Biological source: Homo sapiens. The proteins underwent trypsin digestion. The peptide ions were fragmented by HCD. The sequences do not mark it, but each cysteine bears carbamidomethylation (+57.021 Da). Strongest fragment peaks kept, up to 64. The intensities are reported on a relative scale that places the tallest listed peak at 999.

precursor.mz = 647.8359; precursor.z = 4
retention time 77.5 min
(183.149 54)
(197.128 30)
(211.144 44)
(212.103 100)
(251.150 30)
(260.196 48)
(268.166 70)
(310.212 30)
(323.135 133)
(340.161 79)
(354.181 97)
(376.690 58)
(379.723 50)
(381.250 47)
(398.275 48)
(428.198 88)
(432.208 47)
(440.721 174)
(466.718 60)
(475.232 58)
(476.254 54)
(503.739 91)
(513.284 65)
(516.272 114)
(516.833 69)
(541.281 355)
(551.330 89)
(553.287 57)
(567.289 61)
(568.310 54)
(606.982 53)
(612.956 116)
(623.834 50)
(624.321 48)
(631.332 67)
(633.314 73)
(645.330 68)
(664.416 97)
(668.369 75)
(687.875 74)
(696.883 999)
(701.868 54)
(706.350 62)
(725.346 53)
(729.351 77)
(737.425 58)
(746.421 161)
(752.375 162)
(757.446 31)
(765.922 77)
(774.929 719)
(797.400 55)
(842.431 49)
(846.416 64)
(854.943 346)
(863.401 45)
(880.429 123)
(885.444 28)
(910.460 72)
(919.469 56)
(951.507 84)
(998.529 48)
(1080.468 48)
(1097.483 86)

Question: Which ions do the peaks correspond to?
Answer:
mz,ion
183.149,a2
197.128,internal PV
211.144,b2
212.103,internal PN
251.150,internal HL
260.196,y2
268.166,internal PVA
310.212,b3
340.161,internal PNQ
381.250,b4
428.198,internal PVAC
513.284,a5
541.281,b5
551.330,y5
568.310,y10(2+)
664.416,y6
668.369,y12(2+)
687.875,y13-H2O(2+)
696.883,y13(2+)
746.421,y14(2+)
752.375,b7
765.922,y15-H2O(2+)
774.929,y15(2+)
854.943,y16(2+)
863.401,b8-NH3
880.429,b8
910.460,y17-NH3(2+)
1080.468,b10-NH3
1097.483,b10

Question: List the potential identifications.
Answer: LPVACPNQCGVGTVAREDLPGHLK, probability 0.95